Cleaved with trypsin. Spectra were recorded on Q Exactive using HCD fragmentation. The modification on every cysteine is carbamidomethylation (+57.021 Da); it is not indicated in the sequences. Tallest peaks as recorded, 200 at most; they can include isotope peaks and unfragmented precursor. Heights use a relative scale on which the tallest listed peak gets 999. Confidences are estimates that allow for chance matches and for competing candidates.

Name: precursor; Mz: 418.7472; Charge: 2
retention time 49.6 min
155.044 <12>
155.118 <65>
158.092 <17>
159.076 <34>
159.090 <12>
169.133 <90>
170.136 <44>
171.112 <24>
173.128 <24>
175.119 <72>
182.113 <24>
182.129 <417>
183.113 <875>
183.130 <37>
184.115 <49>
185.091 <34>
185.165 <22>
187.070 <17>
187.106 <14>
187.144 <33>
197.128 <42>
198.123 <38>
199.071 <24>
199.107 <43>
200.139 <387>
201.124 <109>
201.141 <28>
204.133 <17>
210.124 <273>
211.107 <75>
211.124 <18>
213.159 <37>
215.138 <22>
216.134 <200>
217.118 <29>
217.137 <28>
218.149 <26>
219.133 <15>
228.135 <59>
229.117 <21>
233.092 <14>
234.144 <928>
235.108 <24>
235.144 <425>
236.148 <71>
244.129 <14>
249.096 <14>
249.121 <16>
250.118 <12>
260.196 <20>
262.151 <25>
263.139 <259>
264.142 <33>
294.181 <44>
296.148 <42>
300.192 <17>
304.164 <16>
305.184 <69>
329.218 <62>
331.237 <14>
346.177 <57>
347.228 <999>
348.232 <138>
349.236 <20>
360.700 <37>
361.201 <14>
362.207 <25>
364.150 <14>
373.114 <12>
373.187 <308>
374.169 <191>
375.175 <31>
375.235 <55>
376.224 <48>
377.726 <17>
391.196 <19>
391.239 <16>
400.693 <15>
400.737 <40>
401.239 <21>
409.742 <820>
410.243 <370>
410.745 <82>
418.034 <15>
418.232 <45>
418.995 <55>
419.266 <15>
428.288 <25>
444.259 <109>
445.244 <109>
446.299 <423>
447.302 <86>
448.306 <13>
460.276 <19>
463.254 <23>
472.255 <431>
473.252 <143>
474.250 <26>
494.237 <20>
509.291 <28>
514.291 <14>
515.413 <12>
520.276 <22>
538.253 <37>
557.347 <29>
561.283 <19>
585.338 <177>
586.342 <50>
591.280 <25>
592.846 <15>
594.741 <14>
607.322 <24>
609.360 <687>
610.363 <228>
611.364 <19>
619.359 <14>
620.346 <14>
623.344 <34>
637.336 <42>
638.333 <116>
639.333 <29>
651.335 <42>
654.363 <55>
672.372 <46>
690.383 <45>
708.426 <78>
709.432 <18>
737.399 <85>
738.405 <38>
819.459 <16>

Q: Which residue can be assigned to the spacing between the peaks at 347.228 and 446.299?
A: Delta = 99.071; match: valine (V) (residue mass 99.068).

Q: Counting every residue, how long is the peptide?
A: A total of 7 residues.

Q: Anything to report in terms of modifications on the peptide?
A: No, there is none to report.

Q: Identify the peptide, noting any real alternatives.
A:
- QVYVLSK (confident, 99%)

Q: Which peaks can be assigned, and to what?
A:
173.13 LS-CO internal
183.11 LS-H2O internal
184.12 LS-H2O internal isotope
185.17 VL-CO internal
200.14 a2
201.12 LS internal
201.14 a2 isotope
210.12 b2-H2O
211.11 b2-NH3
211.12 b2-H2O isotope
213.16 VL internal
215.14 y4-NH3++
216.13 y2-H2O
217.12 y2-NH3
217.14 y2-H2O isotope
228.14 b2
234.14 y2
235.14 VY-CO internal
236.15 VY-CO internal isotope
263.14 VY internal
264.14 VY internal isotope
300.19 VLS internal
305.18 y5++
329.22 y3-H2O
347.23 y3
348.23 y3 isotope
349.24 y3 2nd isotope
362.21 VYV internal
373.19 b3-H2O
374.17 b3-NH3
375.18 b3-NH3 isotope
376.22 YVL internal
391.20 b3
409.74 parent-H2O++
410.24 parent-H2O++ isotope
410.75 parent-H2O++ 2nd isotope
428.29 y4-H2O
446.30 y4
447.30 y4 isotope
448.31 y4 2nd isotope
463.25 YVLS internal
472.26 b4-H2O
585.34 b5-H2O
586.34 b5-H2O isotope
609.36 y5
610.36 y5 isotope
611.36 y5 2nd isotope
672.37 b6-H2O
690.38 b6
708.43 y6
709.43 y6 isotope